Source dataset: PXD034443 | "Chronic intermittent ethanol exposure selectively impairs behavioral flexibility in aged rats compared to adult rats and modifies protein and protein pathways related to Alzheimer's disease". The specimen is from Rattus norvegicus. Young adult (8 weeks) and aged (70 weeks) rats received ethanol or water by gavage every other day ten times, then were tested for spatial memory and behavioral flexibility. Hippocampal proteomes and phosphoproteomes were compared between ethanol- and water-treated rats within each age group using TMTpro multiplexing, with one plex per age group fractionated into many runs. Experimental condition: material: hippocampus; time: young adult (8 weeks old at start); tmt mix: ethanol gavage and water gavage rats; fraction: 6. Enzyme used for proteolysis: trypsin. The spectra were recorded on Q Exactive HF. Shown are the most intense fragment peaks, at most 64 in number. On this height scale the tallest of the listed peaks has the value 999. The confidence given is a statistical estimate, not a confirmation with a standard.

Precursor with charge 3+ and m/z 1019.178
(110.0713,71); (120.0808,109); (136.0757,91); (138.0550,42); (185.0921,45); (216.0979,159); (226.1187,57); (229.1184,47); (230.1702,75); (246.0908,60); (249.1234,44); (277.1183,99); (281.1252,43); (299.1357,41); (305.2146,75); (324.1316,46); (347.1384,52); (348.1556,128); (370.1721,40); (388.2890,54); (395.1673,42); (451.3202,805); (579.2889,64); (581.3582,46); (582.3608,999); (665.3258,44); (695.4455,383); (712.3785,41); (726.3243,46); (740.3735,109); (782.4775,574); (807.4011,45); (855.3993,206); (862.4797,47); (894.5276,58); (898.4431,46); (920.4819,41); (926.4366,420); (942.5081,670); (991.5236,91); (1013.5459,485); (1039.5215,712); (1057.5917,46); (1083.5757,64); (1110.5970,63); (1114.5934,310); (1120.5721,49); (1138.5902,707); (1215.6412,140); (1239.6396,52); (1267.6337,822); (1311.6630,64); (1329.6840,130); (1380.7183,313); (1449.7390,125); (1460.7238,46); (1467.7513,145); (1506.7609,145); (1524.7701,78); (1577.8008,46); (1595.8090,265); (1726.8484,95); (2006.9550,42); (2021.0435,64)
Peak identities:
y1 +K(tmtpro): 451.3202
y2 +M: 582.3608
y3 +L: 695.4455
y4 +S: 782.4775
y5 +C(cam): 942.5081
y6 +A: 1013.5459
y7 +T: 1114.5934
y8 +T: 1215.6412
y9 +N: 1329.6840
y10 +M: 1460.7238
b2 +FE: 277.1183
b3 +A: 348.1556
b7: 740.3735
b8 +D: 855.3993
b9 +A: 926.4366
b10 +L: 1039.5215
b11 +V: 1138.5902
b12 +E: 1267.6337
b13 +L: 1380.7183
b14 +S: 1467.7513
b15 +G: 1524.7701
b16 +A: 1595.8090
b17 +M: 1726.8484
y9-H2O: 1311.6630
b11-H2O: 1120.5721
b14-H2O: 1449.7390
b15-H2O: 1506.7609
b16-H2O: 1577.8008
a2: 249.1234
a7: 712.3785
a9: 898.4431
a11: 1110.5970
a12: 1239.6396
int NT: 216.0979
int VE: 229.1184
int MN: 246.0908
int AHD: 324.1316
int MNT: 347.1384
int AAHD: 395.1673
imm H: 110.0713
imm F: 120.0808
intact tag: 305.2146
Plausible peptides:
1. FEALAAHDALVELSGAMNTTAC(cam)SLMK(tmtpro) (near certain, 99%)
Molecular formula: C125[13C]7H216N32[15N]2O42S3; Calculated monoisotopic mass: 3054.5149 Da; Share of listed intensity explained: 89%; Bonds covered: 21 of 25; Neutral mass: 3054.512 Da